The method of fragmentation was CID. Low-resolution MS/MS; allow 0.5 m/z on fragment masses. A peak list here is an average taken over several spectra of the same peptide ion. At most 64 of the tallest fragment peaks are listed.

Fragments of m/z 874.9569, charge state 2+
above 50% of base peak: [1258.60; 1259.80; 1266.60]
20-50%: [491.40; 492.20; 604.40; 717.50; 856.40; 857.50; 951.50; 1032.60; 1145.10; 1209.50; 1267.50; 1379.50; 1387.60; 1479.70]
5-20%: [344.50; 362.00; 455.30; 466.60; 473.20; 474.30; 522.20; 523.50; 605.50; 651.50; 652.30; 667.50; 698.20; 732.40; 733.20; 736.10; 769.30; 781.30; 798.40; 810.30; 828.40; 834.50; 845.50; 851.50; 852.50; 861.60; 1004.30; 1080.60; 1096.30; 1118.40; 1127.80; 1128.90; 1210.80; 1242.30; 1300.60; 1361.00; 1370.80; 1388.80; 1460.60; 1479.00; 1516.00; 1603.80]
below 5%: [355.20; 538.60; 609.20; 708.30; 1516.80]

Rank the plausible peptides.
  NGVVLGEEAYILEQSK [99%]

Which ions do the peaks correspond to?
362.00: y3, 455.30: a5, 473.20: y4-H2O, 491.40: y4, 522.20: b6-H2O, 523.50: b6-NH3, 604.40: y5, 651.50: b7-H2O, 717.50: y6, 781.30: b8-NH3, 798.40: b8, 851.50: b9-H2O, 852.50: b9-NH3, 951.50: y8, 1032.60: b10, 1080.60: y9, 1209.50: y10, 1258.60: b12, 1266.60: y11, 1267.50: y11 13C, 1370.80: b13-NH3, 1379.50: y12, 1387.60: b13, 1479.00: y13, 1516.00: b14, 1516.80: b14 13C